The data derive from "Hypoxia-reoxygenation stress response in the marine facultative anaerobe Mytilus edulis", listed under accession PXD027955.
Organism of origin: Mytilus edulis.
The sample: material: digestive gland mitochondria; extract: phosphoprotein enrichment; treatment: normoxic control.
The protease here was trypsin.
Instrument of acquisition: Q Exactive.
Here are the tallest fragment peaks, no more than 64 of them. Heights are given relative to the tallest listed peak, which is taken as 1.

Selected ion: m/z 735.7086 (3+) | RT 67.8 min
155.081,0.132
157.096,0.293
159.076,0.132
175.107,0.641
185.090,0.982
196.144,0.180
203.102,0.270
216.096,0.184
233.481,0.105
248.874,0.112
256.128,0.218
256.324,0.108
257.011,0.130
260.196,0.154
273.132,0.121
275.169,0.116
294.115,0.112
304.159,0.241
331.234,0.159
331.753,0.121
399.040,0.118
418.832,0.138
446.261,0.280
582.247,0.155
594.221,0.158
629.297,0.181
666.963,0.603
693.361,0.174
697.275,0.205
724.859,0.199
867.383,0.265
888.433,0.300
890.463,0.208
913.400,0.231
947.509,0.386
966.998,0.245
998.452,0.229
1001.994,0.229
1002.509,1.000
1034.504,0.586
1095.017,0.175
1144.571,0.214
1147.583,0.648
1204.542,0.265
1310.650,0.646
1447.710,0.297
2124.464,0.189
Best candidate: TTAGVTNIHYISGGTNTADALK (0.90)
Formula: C94H153N27O34
Calculated mass: 2204.1073 Da
Precursor error: -1.5 ppm
Backbone bonds with an ion: 10 of 21
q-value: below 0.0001
Protein: COL6A (MEDL_15812, A0A8S3QWQ5)
Residues: 622-643
Organism: Mytilus edulis
Measured neutral mass: 2204.104 Da
Assignments: 260.196: y2, 331.234: y3, 446.261: y4, 890.463: y9, 1034.504: y11, 1147.583: y12, 1310.650: y13, 1447.710: y14, 888.433: y17(2+), 1001.994: y20(2+), 203.102: b2, 185.090: b2-18, 256.128: b3-18, 175.107: a2, 157.096: internal GV, 159.076: internal GT, 216.096: internal TN